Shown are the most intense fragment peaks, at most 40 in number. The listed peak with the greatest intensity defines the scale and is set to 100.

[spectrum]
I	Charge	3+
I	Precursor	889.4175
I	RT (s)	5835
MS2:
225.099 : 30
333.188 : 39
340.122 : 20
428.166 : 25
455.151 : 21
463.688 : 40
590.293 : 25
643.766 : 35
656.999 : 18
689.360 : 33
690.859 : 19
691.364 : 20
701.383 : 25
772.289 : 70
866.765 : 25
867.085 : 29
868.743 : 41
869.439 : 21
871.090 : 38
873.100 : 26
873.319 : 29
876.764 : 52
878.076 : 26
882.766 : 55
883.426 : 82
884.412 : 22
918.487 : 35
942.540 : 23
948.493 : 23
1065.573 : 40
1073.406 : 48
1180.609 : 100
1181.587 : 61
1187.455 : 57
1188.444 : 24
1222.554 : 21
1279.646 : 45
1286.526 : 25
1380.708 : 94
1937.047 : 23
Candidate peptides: {"HSDDM[+15.9949]GITAENVTVDFTKVQEWK": "99%"}
Modifications: oxidation on M5
Formula: C115H176N30O41S
Monoisotopic mass: 2665.2330 Da
Error: -0.9 ppm
Backbone bonds with an ion: 14 of 22
Protein match: Dihydrolipoyl dehydrogenase (BATR1942_05075, A0ABM5LVS4)
Residues: 70-92
Protein's organism: Bacillus atrophaeus
Measured neutral mass: 2665.231 Da
Order taken from the database: H1-S2, M5-I7, T8-E10, T17-K18, Q20-E21, W22-K23
Labelled peaks: 225.099: b2, 333.188: y2, 340.122: b3, 428.166: b8-H2O(2+), 455.151: b4, 463.688: b9-H2O(2+), 590.293: y4, 643.766: b12(2+), 689.360: y5, 690.859: y11(2+), 691.364: y11(2+) iso1, 772.289: b7, 883.426: prec-H2O(3+), 918.487: y7, 1065.573: y8, 1073.406: b10, 1180.609: y9, 1187.455: b11, 1279.646: y10, 1286.526: b12, 1380.708: y11

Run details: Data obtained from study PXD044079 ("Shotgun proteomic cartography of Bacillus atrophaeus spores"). Taxonomy: Bacillus atrophaeus ATCC 9372. Sample details: strain: ATCC 9372; material: spores; extract: SDS-PAGE single band, trypsin digest. Proteins were cut into peptides with trypsin. Measurements were performed with Q Exactive HF as the instrument.